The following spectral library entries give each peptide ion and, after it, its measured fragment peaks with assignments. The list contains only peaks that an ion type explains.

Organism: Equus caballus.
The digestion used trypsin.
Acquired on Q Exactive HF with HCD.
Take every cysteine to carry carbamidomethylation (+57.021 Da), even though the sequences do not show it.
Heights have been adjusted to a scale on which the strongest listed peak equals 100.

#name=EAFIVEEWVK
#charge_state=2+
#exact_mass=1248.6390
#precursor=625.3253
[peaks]
m/z 902.504 (I 13) [y7]
m/z 789.414 (I 45) [y6]
m/z 690.343 (I 17) [y5]
m/z 561.300 (I 9) [y4]
m/z 544.244 (I 8) [internal VEEW]
m/z 445.174 (I 7) [internal EEW]
m/z 432.261 (I 12) [y3]
m/z 415.235 (I 7) [y3-NH3]
m/z 358.162 (I 10) [internal VEE]
m/z 348.157 (I 9) [b3]
m/z 246.182 (I 7) [y2]
m/z 201.085 (I 17) [b2]
m/z 173.092 (I 14) [a2]
m/z 159.092 (I 16) [imm(W)]
m/z 147.112 (I 18) [y1]
m/z 130.087 (I 11) [y1-NH3]
m/z 129.102 (I 29) [y1-H2O]
m/z 120.081 (I 100) [imm(F)]
m/z 102.055 (I 7) [a1]
Estimated probability: 99%

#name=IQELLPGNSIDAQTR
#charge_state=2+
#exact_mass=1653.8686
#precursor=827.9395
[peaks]
m/z 1413.741 (I 6) [y13]
m/z 1284.691 (I 5) [y12]
m/z 1058.521 (I 100) [y10]
m/z 1041.502 (I 5) [y10-NH3]
m/z 961.467 (I 5) [y9]
m/z 790.406 (I 3) [y7]
m/z 590.290 (I 3) [y5]
m/z 529.765 (I 4) [y10 2+]
m/z 484.276 (I 21) [b4]
m/z 475.262 (I 16) [y4]
m/z 467.250 (I 4) [b4-NH3]
m/z 466.266 (I 4) [b4-H2O]
m/z 456.283 (I 5) [a4]
m/z 371.192 (I 42) [b3]
m/z 356.217 (I 5) [internal ELL]
m/z 353.182 (I 3) [b3-H2O]
m/z 258.109 (I 9) [internal QE]
m/z 242.150 (I 23) [b2]
m/z 227.176 (I 3) [internal LL]
m/z 225.124 (I 4) [b2-NH3]
m/z 201.123 (I 3) [internal SI]
m/z 199.180 (I 3) [internal LL-CO]
m/z 175.119 (I 6) [y1]
m/z 173.128 (I 7) [internal SI-CO]
m/z 101.071 (I 3) [imm(Q)]
Estimated probability: 99%